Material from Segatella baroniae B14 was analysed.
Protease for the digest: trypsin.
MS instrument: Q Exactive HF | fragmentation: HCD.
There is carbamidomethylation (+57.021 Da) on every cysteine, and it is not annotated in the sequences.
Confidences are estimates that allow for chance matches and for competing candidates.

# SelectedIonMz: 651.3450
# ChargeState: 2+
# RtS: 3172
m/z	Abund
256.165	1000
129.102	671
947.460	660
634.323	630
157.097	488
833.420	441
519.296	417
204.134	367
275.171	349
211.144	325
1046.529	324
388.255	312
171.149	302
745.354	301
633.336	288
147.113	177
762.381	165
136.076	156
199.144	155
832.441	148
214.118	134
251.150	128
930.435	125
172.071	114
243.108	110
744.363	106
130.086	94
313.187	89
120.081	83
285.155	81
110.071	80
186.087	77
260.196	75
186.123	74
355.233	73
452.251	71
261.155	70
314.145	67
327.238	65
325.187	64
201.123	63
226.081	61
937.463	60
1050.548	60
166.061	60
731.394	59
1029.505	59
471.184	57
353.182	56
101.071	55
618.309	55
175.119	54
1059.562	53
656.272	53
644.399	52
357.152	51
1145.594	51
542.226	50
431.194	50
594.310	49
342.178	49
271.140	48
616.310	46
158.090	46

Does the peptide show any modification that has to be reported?
No, none to report.

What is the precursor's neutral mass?
1300.675 Da, calculated as (m/z − 1.00728) × 2.

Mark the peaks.
Imm-Q 101.071
a2 129.102
y1-NH3 130.086
y1 147.113
b2 157.097
internal-NA-CO 158.090
internal-VV-CO 171.149
internal-NA 186.087
y2-H2O 186.123
internal-VV 199.144
y2 204.134
internal-VN 214.118
b3 256.165
y3 275.171
internal-VNA 285.155
internal-VVN 313.187
internal-NAQ 314.145
a4 327.238
b4 355.233
y4 388.255
internal-DMLA 431.194
b5-NH3 452.251
y5 519.296
y6-H2O 616.310
y6 634.323
y7-H2O 744.363
y7-NH3 745.354
y7 762.381
y8 833.420
y9-NH3 930.435
y9 947.460
y10-NH3 1029.505
y10 1046.529
y11 1145.594

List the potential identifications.
GVVVNAQDMLAGK
Posterior probability: 99%
Probably mixed in: NGANITLEDINK/2 at m/z 651.34, with b2 172.071, b3 243.108, y2 261.155, b4 357.152, y5 618.309, y6 731.394, y7 832.441, y9 1059.562